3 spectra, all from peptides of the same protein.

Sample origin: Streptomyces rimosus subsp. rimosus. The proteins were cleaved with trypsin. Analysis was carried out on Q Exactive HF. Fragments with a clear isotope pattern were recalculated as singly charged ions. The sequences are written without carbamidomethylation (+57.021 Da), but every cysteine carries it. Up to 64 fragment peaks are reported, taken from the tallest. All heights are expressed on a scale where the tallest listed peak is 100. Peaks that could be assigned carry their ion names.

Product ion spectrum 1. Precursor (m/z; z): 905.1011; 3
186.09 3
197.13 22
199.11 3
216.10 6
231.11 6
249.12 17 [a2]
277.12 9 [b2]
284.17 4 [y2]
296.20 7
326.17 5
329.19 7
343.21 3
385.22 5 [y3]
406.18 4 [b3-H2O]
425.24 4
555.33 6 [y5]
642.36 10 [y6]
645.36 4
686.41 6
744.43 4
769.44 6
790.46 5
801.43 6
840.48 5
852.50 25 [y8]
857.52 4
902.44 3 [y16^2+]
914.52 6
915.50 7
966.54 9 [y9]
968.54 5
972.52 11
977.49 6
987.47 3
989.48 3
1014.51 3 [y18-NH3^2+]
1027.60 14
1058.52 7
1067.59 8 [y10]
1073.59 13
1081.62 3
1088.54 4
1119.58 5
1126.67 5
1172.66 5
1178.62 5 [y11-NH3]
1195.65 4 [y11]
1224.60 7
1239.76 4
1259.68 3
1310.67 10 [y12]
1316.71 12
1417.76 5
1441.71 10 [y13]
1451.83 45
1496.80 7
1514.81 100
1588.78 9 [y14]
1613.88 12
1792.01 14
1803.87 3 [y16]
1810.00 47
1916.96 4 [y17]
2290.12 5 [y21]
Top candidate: EFFGTSQLSQFMDQTNPLSGLTHK
Reliability: very strong, 99%

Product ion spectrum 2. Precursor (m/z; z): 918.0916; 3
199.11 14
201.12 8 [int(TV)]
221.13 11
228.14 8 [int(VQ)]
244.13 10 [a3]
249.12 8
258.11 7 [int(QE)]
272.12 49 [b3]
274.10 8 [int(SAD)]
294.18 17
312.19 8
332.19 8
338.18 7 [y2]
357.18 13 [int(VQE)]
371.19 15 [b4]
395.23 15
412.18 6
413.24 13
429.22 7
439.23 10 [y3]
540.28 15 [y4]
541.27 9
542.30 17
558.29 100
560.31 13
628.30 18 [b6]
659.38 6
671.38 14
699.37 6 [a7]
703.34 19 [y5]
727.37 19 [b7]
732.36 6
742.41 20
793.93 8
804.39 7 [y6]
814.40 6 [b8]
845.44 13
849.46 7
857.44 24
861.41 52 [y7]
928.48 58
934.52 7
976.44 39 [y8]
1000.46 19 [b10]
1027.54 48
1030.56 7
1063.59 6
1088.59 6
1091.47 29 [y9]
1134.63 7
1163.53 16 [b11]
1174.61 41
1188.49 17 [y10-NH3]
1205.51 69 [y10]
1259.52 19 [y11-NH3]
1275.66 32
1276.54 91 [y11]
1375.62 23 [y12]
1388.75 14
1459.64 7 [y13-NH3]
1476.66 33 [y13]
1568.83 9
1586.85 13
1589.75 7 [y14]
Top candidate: DGVVQEVSADYITVANDDGTYTTYR
Reliability: very strong, 99%

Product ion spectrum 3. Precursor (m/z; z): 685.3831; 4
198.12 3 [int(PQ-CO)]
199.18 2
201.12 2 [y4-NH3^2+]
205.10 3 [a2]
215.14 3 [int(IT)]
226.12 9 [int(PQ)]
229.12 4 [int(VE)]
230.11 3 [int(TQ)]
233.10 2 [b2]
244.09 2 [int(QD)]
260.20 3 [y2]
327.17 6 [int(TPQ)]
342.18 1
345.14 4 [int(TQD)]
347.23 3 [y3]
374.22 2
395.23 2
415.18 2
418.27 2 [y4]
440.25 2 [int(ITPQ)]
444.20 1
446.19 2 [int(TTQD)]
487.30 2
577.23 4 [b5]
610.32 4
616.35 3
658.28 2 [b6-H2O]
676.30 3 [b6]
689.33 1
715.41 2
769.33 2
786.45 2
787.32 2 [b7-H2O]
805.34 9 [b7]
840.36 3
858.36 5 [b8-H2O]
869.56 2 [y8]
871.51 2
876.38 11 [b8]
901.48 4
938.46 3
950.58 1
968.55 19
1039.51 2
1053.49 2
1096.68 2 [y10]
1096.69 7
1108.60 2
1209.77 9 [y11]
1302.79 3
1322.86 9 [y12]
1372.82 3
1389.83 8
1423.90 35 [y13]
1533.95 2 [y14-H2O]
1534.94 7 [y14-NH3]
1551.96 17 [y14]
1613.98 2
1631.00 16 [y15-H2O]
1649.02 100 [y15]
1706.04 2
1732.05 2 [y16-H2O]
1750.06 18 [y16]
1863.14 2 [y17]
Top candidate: MTTQDVEAITPQTLINIRPVVASIK
Reliability: very strong, 99%

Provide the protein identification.
DNA-directed RNA polymerase subunit beta (rpoB, A0ABY3Z409).

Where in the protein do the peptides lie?
MTTQDVEAITPQTLINIRPVVASIK (390-414), EFFGTSQLSQFMDQTNPLSGLTHK (415-438), DGVVQEVSADYITVANDDGTYTTYR (633-657).

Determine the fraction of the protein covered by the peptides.
6% of the sequence (74 out of 1160 residues).